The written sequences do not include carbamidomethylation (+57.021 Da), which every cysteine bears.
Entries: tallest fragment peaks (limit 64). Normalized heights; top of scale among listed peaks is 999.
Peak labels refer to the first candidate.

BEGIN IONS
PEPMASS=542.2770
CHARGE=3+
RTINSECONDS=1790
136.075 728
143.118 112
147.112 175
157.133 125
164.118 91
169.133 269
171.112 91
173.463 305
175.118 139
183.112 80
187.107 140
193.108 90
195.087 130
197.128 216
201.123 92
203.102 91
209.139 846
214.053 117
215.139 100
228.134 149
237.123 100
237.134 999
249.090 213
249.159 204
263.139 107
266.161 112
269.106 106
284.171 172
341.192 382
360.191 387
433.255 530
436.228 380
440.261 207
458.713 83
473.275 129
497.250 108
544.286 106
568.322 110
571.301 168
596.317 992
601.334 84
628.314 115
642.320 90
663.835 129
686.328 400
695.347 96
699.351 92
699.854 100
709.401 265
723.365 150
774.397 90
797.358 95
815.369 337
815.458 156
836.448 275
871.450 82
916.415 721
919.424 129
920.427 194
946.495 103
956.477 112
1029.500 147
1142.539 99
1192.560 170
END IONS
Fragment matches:
- y1, 147.11
- y2, 284.17
- y3, 341.19
- y4, 440.26
- y5, 571.30
- y6, 686.33
- y7, 815.37
- y8, 916.42
- y8++, 458.71
- y9, 1029.50
- y10, 1192.56
- b2, 237.13
- b4, 433.26
- b5, 596.32
- b6, 709.40
- y2-H2O, 266.16
- y7-H2O, 797.36
- a2, 209.14
- a5, 568.32
- internal-VP-CO, 169.13
- internal-GH, 195.09
- internal-VP, 197.13
- internal-IT, 215.14
- internal-VY, 263.14
- internal-PVY, 360.19
- internal-PVYI, 473.28
- imm(Y), 136.08
Possible sequences:
#1 HVPVYITEDMVGHK - 0.99
PTMs: none | Elemental formula: C73H113N19O21S | Calculated mass: 1623.8079 Da | Error: +0.8 ppm | Explained intensity: 65% | Backbone bonds with an ion: 11 of 13 | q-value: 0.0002 | Stretches of unproven order: H1-V2, P3-V4

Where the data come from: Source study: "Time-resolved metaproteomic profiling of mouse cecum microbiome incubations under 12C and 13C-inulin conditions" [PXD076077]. Protease used: trypsin. Fragmentation was carried out by HCD, with Orbitrap Fusion as the instrument.